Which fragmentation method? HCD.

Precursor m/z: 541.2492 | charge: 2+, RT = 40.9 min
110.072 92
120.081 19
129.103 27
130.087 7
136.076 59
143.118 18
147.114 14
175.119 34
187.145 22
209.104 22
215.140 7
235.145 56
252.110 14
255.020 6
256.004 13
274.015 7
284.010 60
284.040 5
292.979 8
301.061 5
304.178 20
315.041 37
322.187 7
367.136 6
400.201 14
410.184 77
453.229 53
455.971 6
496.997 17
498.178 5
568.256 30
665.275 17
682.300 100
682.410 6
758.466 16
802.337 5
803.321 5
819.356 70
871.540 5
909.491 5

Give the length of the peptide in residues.
A total of 8 residues.

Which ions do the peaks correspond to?
175.119 y(1) +R | 322.187 y(2) +F | 453.229 y(3) +M | 568.256 y(4) +D | 682.300 y(5) +N | 819.356 y(6) +H | 410.184 y(6)++ | 400.201 b(3) +YVH | 304.178 y(2)-H2O | 665.275 y(5)-NH3 | 802.337 y(6)-NH3 | 235.145 a(2) | 252.110 int HN | 367.136 int HND | 498.178 int HNDM | 110.072 imm H | 120.081 imm F | 136.076 imm Y

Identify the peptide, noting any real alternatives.
YVHNDMFR
Estimated probability: 99%
Alternatives: n/a